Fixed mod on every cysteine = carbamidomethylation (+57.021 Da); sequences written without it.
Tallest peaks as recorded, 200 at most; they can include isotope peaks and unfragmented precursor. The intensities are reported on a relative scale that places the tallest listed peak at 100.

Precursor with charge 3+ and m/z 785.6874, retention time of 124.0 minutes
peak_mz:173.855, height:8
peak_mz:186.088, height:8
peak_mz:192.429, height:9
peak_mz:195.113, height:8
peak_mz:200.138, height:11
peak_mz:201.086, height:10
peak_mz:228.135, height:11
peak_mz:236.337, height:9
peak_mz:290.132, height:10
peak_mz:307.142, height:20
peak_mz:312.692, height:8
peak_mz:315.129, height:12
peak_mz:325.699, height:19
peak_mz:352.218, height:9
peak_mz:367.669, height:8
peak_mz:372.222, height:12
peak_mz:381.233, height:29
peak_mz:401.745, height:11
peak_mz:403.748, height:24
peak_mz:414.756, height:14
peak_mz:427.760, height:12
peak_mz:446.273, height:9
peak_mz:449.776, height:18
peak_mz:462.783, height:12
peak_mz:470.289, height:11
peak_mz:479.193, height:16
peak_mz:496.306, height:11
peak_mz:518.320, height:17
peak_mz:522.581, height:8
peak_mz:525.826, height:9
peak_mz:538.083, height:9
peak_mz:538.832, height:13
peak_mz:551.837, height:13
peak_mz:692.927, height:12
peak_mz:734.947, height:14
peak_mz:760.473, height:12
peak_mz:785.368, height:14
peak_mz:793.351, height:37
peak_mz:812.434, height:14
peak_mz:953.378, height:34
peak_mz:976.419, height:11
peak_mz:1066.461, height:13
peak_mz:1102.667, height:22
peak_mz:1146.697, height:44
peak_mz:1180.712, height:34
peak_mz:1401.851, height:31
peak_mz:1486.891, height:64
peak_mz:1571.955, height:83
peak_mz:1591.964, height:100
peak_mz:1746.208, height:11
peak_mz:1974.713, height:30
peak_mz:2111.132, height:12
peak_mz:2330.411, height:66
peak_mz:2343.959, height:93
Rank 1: NLQTCMEVLEALCGGSLGDCK [0.90]
Modified residues: only the fixed ones; Formula: C94H159N27O35S4; Theoretical neutral mass: 2354.0375 Da; Mass error: +1.2 ppm; Share of listed intensity explained: 13%; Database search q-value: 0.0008; Measured neutral mass: 2354.040 Da
Peak identities: y2 = 307.142; y4 = 479.193; y8 = 793.351; y9 = 953.378; y10 = 1066.461; b2 = 228.135; b8 = 976.419; a2 = 200.138

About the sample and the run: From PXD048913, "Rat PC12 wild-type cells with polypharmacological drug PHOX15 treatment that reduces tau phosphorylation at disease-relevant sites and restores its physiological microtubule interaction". Sample origin: Rattus norvegicus. Digestion: trypsin. The instrument was Q Exactive.